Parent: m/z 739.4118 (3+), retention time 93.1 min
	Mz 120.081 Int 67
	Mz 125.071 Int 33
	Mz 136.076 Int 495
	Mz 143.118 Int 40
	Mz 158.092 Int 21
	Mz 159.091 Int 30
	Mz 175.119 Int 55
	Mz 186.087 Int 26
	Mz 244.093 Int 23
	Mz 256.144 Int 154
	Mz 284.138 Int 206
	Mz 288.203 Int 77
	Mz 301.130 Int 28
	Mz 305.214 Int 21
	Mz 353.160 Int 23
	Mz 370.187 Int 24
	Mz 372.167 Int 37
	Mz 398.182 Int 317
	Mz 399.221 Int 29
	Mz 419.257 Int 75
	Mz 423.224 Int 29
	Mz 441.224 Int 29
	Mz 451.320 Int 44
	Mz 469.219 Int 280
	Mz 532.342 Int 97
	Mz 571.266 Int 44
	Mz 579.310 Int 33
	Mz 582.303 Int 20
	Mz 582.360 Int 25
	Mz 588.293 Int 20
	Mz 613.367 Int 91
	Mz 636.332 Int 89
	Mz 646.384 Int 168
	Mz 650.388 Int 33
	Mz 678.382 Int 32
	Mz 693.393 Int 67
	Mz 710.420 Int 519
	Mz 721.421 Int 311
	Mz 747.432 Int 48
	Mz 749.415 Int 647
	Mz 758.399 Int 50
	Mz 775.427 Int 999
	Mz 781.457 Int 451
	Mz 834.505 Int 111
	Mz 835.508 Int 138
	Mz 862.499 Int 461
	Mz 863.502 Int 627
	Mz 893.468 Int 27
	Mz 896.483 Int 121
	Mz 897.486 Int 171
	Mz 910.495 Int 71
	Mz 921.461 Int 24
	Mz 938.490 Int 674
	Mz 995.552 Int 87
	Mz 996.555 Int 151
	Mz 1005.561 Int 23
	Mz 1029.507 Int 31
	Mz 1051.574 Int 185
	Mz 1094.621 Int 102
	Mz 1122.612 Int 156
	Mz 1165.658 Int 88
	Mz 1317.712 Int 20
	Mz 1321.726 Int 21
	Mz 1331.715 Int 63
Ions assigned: 175.119 = y1 +R, 288.203 = y2 +L, 613.367 = y5 +PVE, 710.420 = y6 +P, 781.457 = y7 +A, 896.483 = y8 +D, 995.552 = y9 +V, 1094.621 = y10 +V, 1165.658 = y11 +A, 419.257 = b1 +(tmtpro)-N, 532.342 = b2 +I, 646.384 = b3 +N, 775.427 = b4 +E, 938.490 = b5 +Y, 1051.574 = b6 +L, 1122.612 = b7 +A, 158.092 = y1-NH3, 693.393 = y6-NH3, 758.399 = b4-NH3, 921.461 = b5-NH3, 747.432 = a4, 910.495 = a5, 244.093 = int NE, 423.224 = int PPVE, 136.076 = imm Y, 305.214 = cleaved tag
Plausible peptides:
#1 (tmtpro)-NINEYLAVVDAPPVELR [almost certain, 99%]
Modified residues: a TMTpro tag on the N-terminus
Formula: C94[13C]7H163N23[15N]2O30
Calculated mass: 2215.2173 Da
Protein match: FAD-dependent oxidoreductase domain-containing protein 1 (Foxred1, A6JYJ8)
Residues: 138-154
Organism: Rattus norvegicus
Precursor neutral mass: 2215.214 Da
Order not shown by the fragments: P13-E15

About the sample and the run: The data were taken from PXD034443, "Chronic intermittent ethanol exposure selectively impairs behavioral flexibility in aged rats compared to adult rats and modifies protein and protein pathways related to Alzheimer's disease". Material from Rattus norvegicus was analysed. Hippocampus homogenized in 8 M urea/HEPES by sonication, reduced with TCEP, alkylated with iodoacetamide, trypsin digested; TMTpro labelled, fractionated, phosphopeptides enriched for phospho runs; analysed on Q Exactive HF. The sample: material: hippocampus; time: aged (70 weeks old at start); tmt mix: ethanol gavage and water gavage rats; fraction: 1. Cleavage enzyme: trypsin. Note that the instrument was Q Exactive HF.